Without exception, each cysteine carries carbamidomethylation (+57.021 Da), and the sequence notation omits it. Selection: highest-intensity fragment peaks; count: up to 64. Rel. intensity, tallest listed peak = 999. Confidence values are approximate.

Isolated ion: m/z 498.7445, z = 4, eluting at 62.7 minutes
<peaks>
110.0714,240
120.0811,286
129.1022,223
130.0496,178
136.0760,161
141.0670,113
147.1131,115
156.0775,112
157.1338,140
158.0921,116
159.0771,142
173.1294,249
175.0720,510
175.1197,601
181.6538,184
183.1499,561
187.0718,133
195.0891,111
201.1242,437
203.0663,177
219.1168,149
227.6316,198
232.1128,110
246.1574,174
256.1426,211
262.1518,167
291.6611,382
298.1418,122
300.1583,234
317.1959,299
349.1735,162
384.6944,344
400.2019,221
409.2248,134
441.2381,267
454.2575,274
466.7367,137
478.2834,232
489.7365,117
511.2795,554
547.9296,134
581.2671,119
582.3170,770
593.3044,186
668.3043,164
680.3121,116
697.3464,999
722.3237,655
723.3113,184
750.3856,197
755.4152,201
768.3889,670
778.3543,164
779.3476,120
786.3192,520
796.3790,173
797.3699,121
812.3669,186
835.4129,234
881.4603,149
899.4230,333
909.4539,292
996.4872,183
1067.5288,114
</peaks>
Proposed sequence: DSLQSHGSIADLADAGHAAR (prob. 0.99)
PTMs: none
Precursor error: +1.6 ppm
Backbone bonds with an ion: 14 of 19
Observed mass: 1990.949 Da
Stretches of unproven order: D1-S2, L3-H6, G7-S8
Fragment assignments: 110.0714 -> imm(H) | 158.0921 -> y1-NH3 | 159.0771 -> int AD-CO | 173.1294 -> int SL-CO | 175.0720 -> a2 | 175.1197 -> y1 | 187.0718 -> int AD | 195.0891 -> int HG | 201.1242 -> int SL | 203.0663 -> b2 | 219.1168 -> y4-NH3^2 | 227.6316 -> y4^2 | 246.1574 -> y2 | 256.1426 -> y5^2 | 291.6611 -> y6^2 | 298.1418 -> b3-H2O | 300.1583 -> int IAD | 317.1959 -> y3 | 349.1735 -> y7^2 | 384.6944 -> y8^2 | 441.2381 -> y9^2 | 454.2575 -> y4 | 489.7365 -> b10-H2O^2 | 511.2795 -> y5 | 582.3170 -> y6 | 668.3043 -> b6 | 680.3121 -> y7-NH3 | 697.3464 -> y7 | 750.3856 -> y8-H2O | 768.3889 -> y8 | 812.3669 -> b8 | 881.4603 -> y9 | 996.4872 -> b10 | 1067.5288 -> y11

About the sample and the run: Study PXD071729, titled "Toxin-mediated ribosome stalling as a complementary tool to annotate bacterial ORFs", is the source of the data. The sample was obtained from Mycobacterium tuberculosis H37Rv. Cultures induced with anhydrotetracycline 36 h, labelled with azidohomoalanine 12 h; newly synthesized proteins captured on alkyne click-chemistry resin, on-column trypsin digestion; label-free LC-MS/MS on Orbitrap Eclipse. Digested with trypsin. Measurements were performed with Orbitrap Eclipse as the instrument.